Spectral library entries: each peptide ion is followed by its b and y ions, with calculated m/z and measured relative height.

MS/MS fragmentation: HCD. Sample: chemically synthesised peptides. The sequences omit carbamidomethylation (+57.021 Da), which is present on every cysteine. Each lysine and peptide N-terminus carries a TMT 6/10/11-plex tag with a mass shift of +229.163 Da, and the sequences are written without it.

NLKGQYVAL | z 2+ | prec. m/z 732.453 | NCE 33
203.139, 0.020 y2
344.213, 0.050 b1
436.292, 0.030 b4++
457.297, 0.030 b2
500.321, 0.250 b5++
581.853, 0.770 b6++
631.387, 1.000 b7++
666.906, 0.650 b8++
814.555, 0.020 b3
999.635, 0.020 b5
1007.609, 0.020 y7
1120.693, 0.020 y8
1162.698, 0.010 b6

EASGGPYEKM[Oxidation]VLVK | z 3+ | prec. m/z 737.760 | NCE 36
359.213, 0.600 b1
376.276, 1.000 y1
430.250, 0.380 b2
475.344, 0.580 y2
517.282, 0.360 b3
574.303, 0.220 b4
588.428, 0.810 y3
596.399, 0.130 y6++
631.325, 0.500 b5
687.497, 0.490 y4
689.374, 0.810 b9++
728.378, 0.090 b6
762.892, 0.120 b10++
812.426, 0.230 b11++
819.489, 0.080 y10++
834.532, 0.060 y5
847.999, 0.080 y11++
868.968, 0.170 b12++
891.441, 0.190 b7
918.503, 0.210 b13++
927.034, 0.150 y13++
1020.484, 0.560 b8
1377.741, 0.080 b9
1835.998, 0.100 b13

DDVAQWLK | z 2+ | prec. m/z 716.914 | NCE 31
345.197, 0.259 b1
376.276, 0.685 y1
460.224, 1.000 b2
489.360, 0.407 y2
559.292, 0.407 b3
630.330, 0.389 b4
675.439, 0.426 y3
758.388, 0.574 b5
803.498, 0.296 y4
874.535, 0.444 y5
944.468, 0.370 b6
973.603, 0.574 y6
1057.552, 0.370 b7
1088.630, 0.222 y7

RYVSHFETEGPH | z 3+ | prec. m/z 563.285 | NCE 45
156.077, 1.000 y1
193.639, 0.080 b1++
253.130, 0.280 y2
310.151, 0.180 y3
324.705, 0.030 b3++
368.221, 0.080 b4++
386.271, 0.100 b1
436.751, 0.780 b5++
510.285, 0.260 b6++
540.241, 0.040 y5
549.335, 0.040 b2
574.806, 0.400 b7++
625.330, 0.050 b8++
648.403, 0.050 b3
735.435, 0.140 b4
872.494, 0.150 b5

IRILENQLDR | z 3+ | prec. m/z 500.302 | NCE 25
175.119, 0.420 y1
250.181, 0.030 b2++
290.146, 0.020 y2
363.265, 0.010 b4++
403.230, 0.020 y3
427.787, 0.070 b5++
484.808, 0.030 b6++
531.289, 0.020 y4
548.837, 0.080 b7++
605.379, 0.070 b8++
645.331, 0.070 y5
662.893, 1.000 b9++
774.374, 0.040 y6
887.458, 0.010 y7

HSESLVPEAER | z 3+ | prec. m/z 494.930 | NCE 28
175.119, 0.050 y1
292.156, 0.090 b3++
301.151, 0.440 y5++
335.672, 0.270 b4++
350.685, 0.020 y6++
367.229, 0.040 b1
375.199, 0.110 y3
392.214, 0.150 b5++
441.748, 0.030 b6++
454.261, 0.010 b2
504.241, 0.080 y4
583.304, 0.050 b3
601.294, 1.000 y5
670.336, 0.190 b4
700.362, 0.060 y6
783.420, 0.290 b5
882.488, 0.080 b6
900.479, 0.010 y8

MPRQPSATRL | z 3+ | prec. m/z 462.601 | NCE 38
132.102, 0.111 y1
307.686, 0.778 b3++
322.690, 0.111 y6++
361.211, 1.000 b1
371.715, 0.222 b4++
389.251, 0.111 y3
458.263, 0.056 b2
460.288, 0.167 y4
463.758, 0.167 b6++
464.770, 0.056 y8++
499.276, 0.167 b7++
513.296, 0.222 y9++
547.320, 0.333 y5
549.800, 0.222 b8++
614.365, 0.167 b3
644.373, 0.778 y6
772.431, 0.167 y7

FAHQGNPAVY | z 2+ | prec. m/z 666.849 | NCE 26
281.150, 0.030 y2
385.711, 0.020 b5++
442.732, 0.430 b6++
448.276, 0.010 b2
449.239, 0.100 y4
491.259, 0.290 b7++
526.777, 1.000 b8++
576.312, 0.470 b9++
585.335, 0.090 b3
713.393, 0.050 b4
770.415, 0.040 b5
884.458, 0.280 b6
1052.547, 0.020 b8